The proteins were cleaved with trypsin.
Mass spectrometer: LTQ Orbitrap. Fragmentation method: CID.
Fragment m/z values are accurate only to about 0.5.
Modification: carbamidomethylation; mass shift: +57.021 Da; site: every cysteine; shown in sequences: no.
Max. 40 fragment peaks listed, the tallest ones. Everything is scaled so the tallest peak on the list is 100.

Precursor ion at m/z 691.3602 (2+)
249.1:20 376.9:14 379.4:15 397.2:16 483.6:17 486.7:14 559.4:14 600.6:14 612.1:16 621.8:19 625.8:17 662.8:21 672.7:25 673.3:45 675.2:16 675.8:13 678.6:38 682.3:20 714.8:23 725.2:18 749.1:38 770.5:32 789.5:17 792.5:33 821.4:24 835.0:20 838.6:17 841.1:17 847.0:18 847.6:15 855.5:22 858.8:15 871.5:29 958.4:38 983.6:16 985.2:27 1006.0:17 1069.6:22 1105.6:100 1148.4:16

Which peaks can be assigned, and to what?
* 249.1 = a2
* 376.9 = y6-H2O(2+)
* 397.2 = y3
* 673.3 = y5
* 682.3 = p-H2O(2+)
* 770.5 = y6
* 871.5 = y7
* 958.4 = y8
* 1105.6 = y9

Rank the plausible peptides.
YLFSTPYIYSK
P(correct): 99%

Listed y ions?
y3, y5, y6, y7, y8 and y9.

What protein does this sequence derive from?
Cystathionine ABC transporter, substrate binding protein (lp_3214, F9UTB8), residues 123 to 133; it is shared, with other genes numbering 1.